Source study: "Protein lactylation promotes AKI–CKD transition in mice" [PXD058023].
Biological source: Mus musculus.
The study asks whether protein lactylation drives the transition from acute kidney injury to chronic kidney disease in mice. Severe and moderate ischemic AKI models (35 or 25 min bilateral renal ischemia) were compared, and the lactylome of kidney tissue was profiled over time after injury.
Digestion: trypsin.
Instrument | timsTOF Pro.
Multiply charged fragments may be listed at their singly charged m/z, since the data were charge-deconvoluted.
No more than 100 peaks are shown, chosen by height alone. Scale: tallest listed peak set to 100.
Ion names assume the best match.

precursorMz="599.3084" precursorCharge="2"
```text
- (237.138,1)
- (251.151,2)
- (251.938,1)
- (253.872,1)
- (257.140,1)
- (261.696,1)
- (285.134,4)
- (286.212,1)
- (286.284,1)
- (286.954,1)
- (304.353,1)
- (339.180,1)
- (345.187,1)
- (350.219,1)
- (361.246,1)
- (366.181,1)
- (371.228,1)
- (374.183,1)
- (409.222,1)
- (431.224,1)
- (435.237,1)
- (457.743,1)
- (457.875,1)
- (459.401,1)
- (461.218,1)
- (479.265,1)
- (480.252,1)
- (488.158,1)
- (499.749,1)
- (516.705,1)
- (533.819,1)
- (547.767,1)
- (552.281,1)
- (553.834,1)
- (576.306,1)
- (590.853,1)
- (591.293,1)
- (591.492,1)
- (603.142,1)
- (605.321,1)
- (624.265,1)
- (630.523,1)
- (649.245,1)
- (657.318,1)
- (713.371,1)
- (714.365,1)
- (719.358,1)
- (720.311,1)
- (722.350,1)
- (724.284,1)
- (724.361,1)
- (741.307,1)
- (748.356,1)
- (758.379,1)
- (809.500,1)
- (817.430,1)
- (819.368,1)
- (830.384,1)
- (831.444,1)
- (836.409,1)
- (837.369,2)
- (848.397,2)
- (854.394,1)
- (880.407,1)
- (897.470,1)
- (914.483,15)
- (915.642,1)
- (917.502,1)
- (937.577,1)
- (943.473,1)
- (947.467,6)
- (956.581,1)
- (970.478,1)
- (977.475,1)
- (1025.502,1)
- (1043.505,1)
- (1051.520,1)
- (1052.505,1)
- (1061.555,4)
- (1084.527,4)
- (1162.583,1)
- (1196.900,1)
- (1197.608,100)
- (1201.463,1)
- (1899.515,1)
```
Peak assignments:
  361.246 y2 +K(hib)K
  605.321 y4 +ED
  719.358 y5 +N
  848.397 y6 +E
  947.467 y7 +V
  1084.527 y8 +H
  251.151 b2 +LH
  350.219 b3 +V
  479.265 b4 +E
  722.350 b6 +NE
  837.369 b7 +D
  1051.520 b8 +K(hib)
  830.384 y6-H2O
  819.368 b7-H2O
  1197.608 p
Proposed peptide: LHVENEDK(hib)K
Conf.: tentative, 40%
Neutral mass: 1196.602 Da